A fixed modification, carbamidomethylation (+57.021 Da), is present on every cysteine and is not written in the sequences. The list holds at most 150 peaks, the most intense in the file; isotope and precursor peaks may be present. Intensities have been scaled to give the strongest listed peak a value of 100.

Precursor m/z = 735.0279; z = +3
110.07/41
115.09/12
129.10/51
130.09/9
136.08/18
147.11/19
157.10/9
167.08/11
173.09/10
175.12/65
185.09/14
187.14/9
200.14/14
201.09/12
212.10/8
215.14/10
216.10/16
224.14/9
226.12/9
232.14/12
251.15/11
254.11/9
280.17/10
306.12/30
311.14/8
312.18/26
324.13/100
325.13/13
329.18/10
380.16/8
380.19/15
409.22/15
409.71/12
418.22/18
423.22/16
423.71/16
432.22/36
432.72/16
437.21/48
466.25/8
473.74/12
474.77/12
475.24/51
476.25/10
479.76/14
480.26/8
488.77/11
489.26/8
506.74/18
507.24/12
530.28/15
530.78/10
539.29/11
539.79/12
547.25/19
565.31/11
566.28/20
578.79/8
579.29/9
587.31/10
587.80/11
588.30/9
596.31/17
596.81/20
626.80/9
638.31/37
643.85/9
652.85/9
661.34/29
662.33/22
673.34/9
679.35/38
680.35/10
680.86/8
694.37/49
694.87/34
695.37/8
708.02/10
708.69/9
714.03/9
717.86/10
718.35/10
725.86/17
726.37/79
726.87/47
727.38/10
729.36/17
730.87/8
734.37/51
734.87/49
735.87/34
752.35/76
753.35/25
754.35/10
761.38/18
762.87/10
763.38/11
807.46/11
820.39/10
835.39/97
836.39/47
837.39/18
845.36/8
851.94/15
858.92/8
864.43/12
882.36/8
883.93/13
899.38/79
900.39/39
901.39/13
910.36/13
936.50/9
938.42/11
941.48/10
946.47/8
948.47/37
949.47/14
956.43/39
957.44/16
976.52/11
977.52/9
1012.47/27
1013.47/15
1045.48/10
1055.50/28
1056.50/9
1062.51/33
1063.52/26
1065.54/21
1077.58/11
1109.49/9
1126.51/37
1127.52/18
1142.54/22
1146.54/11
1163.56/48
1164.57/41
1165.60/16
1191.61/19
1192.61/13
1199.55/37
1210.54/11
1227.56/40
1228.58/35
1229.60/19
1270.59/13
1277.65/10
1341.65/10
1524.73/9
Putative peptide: GEHLKNPSITNIM(ox)NYYHR
Conf.: almost certain
Formula: C96H147N29O29S
Explained intensity: 65%
Cleavages seen: 14 of 17
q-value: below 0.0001
Residues whose order the peaks leave open: G1-H3, P7-S8
Explained peaks: 110.07 immonium H; 136.08 immonium Y; 157.10 int PS-CO; 167.08 int PS-H2O; 175.12 y1; 185.09 int PS; 187.14 int IT-CO; 212.10 int NP; 215.14 int IT; 216.10 int TN; 251.15 int HL; 306.12 b3-H2O; 312.18 y2; 324.13 b3; 325.13 b3 13C; 329.18 int ITN; 380.19 b7-NH3^2; 409.22 a4; 423.22 b8-H2O^2; 423.71 b8-H2O^2 13C; 432.22 b8^2; 432.72 b8^2 13C; 437.21 b4; 475.24 y3; 476.25 y3 13C; 479.76 b9-H2O^2; 480.26 b9-H2O^2 13C; 488.77 b9^2; 506.74 y7^2; 507.24 y7^2 13C; 530.28 b10-H2O^2; 530.78 b10-H2O^2 13C; 539.29 b10^2; 539.79 b10^2 13C; 565.31 b5; 587.31 b11-H2O^2; 587.80 b11-NH3^2; 588.30 b11-NH3^2 13C; 596.31 b11^2; 596.81 b11^2 13C; 638.31 y4; 643.85 b12-H2O^2; 652.85 b12^2; 661.34 b6-H2O; 662.33 b6-NH3; 679.35 b6; 680.35 b6 13C; 717.86 b13-NH3^2; 718.35 b13-NH3^2 13C; 726.37 b13^2; 726.87 b13^2 13C; 727.38 b13^2 13C2; 729.36 p-NH3^3; 730.87 y12-CH4SO^2; 752.35 y5; 753.35 y5 13C; 754.35 y5 13C2; 762.87 y12^2; 763.38 y12^2 13C; 835.39 y6-CH4SO; 836.39 y6-CH4SO 13C; 837.39 y6-CH4SO 13C2; 851.94 y14-CH4SO^2; 882.36 y6-NH3; 883.93 y14^2; 899.38 y6; 900.39 y6 13C; 901.39 y6 13C2; 948.47 y7-CH4SO; 949.47 y7-CH4SO 13C; 976.52 b9; 977.52 b9 13C; 1012.47 y7; 1013.47 y7 13C; 1062.51 y8-CH4SO; 1063.52 y8-CH4SO 13C; 1077.58 b10; 1109.49 y8-NH3; 1126.51 y8; 1127.52 y8 13C; 1163.56 y9-CH4SO; 1191.61 b11; 1192.61 b11 13C; 1210.54 y9-NH3; 1227.56 y9; 1524.73 y12

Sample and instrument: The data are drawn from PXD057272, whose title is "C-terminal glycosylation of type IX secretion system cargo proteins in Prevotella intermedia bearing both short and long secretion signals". The biological source of the sample is Prevotella intermedia ATCC 25611 = DSM 20706. Conditions of this sample: strain: ATCC 25611; medium: brain-heart infusion and tryptic soy broth with hemin, vitamin K and cysteine; time: 24 h growth. The digest was prepared with trypsin. Data acquired on Orbitrap Fusion Lumos.